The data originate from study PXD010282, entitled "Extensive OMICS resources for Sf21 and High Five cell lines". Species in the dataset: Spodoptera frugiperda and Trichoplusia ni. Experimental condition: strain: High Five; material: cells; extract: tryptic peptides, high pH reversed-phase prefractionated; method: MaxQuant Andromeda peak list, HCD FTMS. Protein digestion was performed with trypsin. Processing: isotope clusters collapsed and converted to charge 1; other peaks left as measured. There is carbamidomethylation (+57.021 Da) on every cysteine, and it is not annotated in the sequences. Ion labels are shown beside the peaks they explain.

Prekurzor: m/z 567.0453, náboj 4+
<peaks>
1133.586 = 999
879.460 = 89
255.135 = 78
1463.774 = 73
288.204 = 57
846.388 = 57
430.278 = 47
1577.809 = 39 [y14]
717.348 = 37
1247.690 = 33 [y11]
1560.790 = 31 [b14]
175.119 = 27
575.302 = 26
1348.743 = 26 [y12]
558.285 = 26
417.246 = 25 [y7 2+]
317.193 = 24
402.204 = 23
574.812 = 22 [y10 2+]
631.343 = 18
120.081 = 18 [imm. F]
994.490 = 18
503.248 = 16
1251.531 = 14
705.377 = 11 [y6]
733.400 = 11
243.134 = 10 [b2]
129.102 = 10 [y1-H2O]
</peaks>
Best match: IENFALDNTVDSLKTEAEKK, probability 0.90
Molecular formula: C98H161N25O36 | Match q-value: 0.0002 | Protein match: Ubiquitin-like protein 7 (LOC113503372, A0A7E5WJV0) | Residues: 23-42